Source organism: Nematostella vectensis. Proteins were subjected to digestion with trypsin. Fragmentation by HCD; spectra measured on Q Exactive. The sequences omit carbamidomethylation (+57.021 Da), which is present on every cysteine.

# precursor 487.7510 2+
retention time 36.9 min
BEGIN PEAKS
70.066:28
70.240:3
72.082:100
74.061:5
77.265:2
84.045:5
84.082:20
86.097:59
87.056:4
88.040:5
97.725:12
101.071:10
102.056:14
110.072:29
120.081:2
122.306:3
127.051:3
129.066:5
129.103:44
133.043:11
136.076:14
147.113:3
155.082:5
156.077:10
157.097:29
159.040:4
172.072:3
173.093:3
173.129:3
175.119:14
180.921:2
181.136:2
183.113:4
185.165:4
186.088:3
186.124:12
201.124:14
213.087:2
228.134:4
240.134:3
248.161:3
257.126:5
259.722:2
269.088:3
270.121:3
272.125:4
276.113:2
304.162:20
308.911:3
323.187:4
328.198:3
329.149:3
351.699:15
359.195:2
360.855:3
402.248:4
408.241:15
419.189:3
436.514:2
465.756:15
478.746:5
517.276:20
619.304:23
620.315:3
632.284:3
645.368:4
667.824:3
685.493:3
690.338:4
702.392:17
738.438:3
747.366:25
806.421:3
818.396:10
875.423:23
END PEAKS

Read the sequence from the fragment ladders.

With a charge of 2+, the precursor at m/z 487.7510 amounts to 973.487 Da as a neutral molecule.

y fragments, read from the C-terminus, starting with one water and one proton (19.018):
y1 175.119: +156.101 = R
y2 304.162: +129.043 = E
y3 419.189: +115.027 = D
y5 619.304: +200.115 = a gap that could be L/I + S, or T + V
y6 690.338: +71.034 = A
y7 747.366: +57.028 = G
y8 818.396: +71.030 = A
y9 875.423: +57.027 = G
Last y -> MH+ (whole peptide): 99.07 = V

b series from the N-terminal end, starting value H+ (1.007):
b? 157.097: +156.090 = a gap that could be R, or G + V
b? 228.134: +71.037 = A

Result: VGAGA[gap 200.115]DER, incomplete where a mass is shown.

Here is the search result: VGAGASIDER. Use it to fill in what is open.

SI weighs 200.116, for the gap of 200.115.
Whole peptide: calculated 973.483 Da, measured 973.487.

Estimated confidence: secure
Fragment annotation:
- 72.082: Imm-V
- 84.045: Imm-E-H2O
- 86.097: Imm-L/I
- 88.040: Imm-D
- 101.071: internal GA-CO
- 102.056: Imm-E
- 129.066: internal GA
- 129.103: a2
- 157.097: b2
- 173.129: internal SI-CO
- 175.119: y1
- 183.113: internal SI-H2O
- 186.088: internal GAG
- 201.124: internal SI
- 228.134: b3
- 257.126: internal GAGA
- 304.162: y2
- 419.189: y3
- 478.746: p-H2O++
- 619.304: y5
- 690.338: y6
- 747.366: y7
- 818.396: y8
- 875.423: y9